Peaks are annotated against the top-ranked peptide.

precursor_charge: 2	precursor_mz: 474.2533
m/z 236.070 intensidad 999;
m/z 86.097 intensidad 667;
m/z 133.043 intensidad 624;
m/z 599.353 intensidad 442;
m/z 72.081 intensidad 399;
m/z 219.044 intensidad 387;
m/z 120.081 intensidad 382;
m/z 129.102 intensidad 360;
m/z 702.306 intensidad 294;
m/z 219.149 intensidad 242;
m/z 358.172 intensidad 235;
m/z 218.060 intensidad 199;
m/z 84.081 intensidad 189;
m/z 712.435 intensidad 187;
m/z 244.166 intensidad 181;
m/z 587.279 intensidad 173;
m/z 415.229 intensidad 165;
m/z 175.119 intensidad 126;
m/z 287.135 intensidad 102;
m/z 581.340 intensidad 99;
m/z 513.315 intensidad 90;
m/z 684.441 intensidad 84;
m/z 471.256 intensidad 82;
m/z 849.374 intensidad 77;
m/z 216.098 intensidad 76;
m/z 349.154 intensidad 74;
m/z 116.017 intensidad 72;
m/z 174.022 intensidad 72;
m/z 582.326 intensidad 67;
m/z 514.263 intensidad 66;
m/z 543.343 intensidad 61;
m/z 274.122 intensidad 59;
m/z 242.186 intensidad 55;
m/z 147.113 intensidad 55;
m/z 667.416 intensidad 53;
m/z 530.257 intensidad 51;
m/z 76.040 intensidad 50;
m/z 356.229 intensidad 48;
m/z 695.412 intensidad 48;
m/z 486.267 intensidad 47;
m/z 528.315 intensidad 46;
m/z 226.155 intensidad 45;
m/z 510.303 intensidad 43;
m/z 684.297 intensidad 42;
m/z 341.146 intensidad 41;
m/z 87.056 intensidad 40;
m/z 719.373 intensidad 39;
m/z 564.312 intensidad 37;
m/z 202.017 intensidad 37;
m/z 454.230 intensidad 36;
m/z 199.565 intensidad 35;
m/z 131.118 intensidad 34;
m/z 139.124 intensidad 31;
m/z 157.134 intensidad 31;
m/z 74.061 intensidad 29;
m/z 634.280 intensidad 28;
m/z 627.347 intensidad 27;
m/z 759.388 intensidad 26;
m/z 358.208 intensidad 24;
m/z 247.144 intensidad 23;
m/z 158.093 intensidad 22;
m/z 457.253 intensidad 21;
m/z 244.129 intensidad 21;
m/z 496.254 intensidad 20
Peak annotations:
y1: 76.040
y2: 236.070
y3: 349.154
b2: 242.186
b3: 356.229
b5: 528.315
b6: 599.353
b7: 712.435
y2-H2O: 218.060
b5-H2O: 510.303
b6-H2O: 581.340
b6-NH3: 582.326
b7-NH3: 695.412
a7: 684.441
internal-TAA: 244.129
internal-NTA: 287.135
internal-NTAA: 358.172
internal-KNTA: 415.229
imm T: 74.061
imm K-NH3: 84.081
imm L/I: 86.097
imm N: 87.056
imm C(cam): 133.043
Likeliest peptide: LKNTAAIC[+57.0215]G - 98%
Mods: carbamidomethylation on C8; Formula: C39H70N12O13S; Calculated monoisotopic mass: 946.4906 Da; Matched intensity: 53%; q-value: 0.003; Order taken from the database: L1-K2, T4-A5

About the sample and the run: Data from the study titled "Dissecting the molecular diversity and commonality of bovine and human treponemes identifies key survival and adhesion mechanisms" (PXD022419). Protease: trypsin. Run on Q Exactive.